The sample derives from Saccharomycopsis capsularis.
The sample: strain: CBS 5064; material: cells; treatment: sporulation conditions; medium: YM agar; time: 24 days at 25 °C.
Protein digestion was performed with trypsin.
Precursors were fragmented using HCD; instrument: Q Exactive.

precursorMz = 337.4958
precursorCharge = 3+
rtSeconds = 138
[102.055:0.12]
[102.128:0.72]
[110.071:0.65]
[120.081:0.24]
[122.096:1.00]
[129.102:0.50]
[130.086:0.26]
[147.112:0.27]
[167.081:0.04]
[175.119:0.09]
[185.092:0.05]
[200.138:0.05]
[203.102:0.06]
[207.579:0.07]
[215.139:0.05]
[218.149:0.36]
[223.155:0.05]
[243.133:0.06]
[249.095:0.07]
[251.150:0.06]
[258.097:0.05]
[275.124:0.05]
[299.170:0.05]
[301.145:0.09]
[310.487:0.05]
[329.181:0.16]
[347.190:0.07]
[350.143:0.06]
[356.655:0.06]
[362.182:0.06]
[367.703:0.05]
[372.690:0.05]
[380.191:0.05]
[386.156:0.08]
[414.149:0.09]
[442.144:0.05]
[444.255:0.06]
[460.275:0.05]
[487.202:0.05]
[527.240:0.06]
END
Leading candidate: M[Oxidation]EHHLEAK
Est. probability: 99%
Also possible: none found
Molecular formula: C42H67N13O14S
Mass error: +0.4 ppm
Share of listed intensity explained: 46%
Bonds covered: 6 of 7
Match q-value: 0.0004
Source protein: Malate synthase (DASC09_033180, A0AAV5QMI8)
Position in protein: 224-231
Observed mass: 1009.466 Da
Fragment annotation: 147.11 y1; 218.15 y2; 347.19 y3; 460.28 y4; 299.17 y5++; 367.70 y6++; 129.10 y1-H2O; 130.09 y1-NH3; 200.14 y2-H2O; 329.18 y3-H2O; 350.14 b3-CH4SO; 487.20 b4-CH4SO; 362.18 internal-HLE-H2O; 380.19 internal-HLE; 102.06 E immonium; 110.07 H immonium